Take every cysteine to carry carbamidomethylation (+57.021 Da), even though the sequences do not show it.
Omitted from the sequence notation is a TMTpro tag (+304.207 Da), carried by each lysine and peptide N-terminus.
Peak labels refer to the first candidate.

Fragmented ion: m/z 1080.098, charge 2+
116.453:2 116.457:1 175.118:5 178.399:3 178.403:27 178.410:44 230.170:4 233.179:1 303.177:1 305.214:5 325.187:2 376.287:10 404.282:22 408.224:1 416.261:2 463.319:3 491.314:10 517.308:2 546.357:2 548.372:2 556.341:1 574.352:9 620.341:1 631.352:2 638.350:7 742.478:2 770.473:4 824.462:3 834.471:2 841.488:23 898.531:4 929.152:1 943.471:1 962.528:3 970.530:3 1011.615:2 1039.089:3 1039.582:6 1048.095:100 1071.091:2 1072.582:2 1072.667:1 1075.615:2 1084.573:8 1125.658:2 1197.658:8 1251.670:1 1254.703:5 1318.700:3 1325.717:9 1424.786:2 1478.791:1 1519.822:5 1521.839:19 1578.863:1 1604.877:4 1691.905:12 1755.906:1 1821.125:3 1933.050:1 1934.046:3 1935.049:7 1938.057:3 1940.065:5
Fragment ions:
* 175.118 = y1
* 303.177 = y2
* 305.214 = intact tag
* 325.187 = PVQ internal
* 376.287 = a1
* 404.282 = b1
* 416.261 = y3
* 463.319 = a2
* 491.314 = b2
* 517.308 = y4
* 574.352 = b3-CH4SO
* 620.341 = b3-H2O
* 631.352 = y5
* 638.350 = b3
* 770.473 = b5-CH4SO
* 824.462 = y7-NH3
* 834.471 = b5
* 841.488 = y7
* 898.531 = b6-CH4SO
* 962.528 = b6
* 970.530 = y8
* 1011.615 = b7-CH4SO
* 1048.095 = parent-CH4SO++
* 1071.091 = parent-H2O++
* 1075.615 = b7
* 1084.573 = y9
* 1125.658 = b8-CH4SO
* 1197.658 = y10
* 1254.703 = b9-CH4SO
* 1318.700 = b9
* 1325.717 = y11
* 1424.786 = y12
* 1521.839 = y13
* 1604.877 = y14-CH4SO
* 1691.905 = y15-CH4SO
* 1755.906 = y15
Peptide call: VSM[+15.9949]PVQLNEPLNTLQR
How sure: 0.99
Could also be: none in contention
Mods: oxidation on M3
Share of listed intensity explained: 69%
Cleavages seen: 14 of 15
Protein's organism: Homo sapiens
Precursor neutral mass: 2158.181 Da
Residues the ladder does not order: P10-L11

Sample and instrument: Sample species: Homo sapiens. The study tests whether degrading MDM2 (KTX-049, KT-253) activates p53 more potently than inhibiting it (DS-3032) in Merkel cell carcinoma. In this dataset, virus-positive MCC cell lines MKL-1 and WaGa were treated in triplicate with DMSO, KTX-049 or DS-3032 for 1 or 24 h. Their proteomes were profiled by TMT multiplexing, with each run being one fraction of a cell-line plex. The proteins had been digested by trypsin. Measured on Orbitrap Fusion Lumos (HCD).